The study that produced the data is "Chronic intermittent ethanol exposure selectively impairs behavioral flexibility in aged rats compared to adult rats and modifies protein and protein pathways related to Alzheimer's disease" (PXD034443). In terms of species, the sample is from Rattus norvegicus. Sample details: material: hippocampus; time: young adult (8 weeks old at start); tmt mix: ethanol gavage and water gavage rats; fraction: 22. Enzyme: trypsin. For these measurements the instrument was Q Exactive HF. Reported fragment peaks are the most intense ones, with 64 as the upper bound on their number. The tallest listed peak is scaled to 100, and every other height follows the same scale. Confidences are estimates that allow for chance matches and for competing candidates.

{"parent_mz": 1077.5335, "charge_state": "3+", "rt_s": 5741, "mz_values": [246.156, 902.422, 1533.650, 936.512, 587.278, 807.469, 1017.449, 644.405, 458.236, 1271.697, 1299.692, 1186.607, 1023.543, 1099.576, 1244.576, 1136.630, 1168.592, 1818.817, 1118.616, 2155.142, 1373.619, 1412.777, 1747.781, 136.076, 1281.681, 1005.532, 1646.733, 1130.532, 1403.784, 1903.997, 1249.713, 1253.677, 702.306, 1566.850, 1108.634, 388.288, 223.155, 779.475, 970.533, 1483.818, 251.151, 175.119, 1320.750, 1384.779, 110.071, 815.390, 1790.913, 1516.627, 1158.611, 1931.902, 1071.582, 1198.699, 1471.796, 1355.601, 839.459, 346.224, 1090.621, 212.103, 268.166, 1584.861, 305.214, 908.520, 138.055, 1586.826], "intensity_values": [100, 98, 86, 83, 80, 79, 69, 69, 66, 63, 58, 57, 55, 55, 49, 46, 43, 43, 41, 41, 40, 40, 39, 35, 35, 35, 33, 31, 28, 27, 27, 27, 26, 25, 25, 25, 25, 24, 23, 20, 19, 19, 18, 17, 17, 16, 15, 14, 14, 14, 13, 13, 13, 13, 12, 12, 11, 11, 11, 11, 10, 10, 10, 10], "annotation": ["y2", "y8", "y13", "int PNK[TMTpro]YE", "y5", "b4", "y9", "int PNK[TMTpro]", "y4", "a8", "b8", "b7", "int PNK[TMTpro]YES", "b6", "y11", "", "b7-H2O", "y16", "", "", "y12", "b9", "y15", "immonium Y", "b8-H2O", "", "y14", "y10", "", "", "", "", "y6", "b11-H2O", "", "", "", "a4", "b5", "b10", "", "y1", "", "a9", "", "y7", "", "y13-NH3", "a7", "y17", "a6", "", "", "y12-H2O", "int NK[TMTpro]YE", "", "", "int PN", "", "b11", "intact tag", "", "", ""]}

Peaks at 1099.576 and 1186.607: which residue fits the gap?
The interval measures 87.031 and matches serine (S), residue mass 87.032.

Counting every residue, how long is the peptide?
25 residues.

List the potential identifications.
#1 YPNK[TMTpro]YESIIATLC[Carbamidomethyl]ENLDSLDEPDAR, firm, 99%

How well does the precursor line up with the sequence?
That is an error of +0.4 ppm, since the calculated m/z is 1077.5331.

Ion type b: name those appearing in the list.
b4, b5, b6, b7, b8, b9, b10 and b11.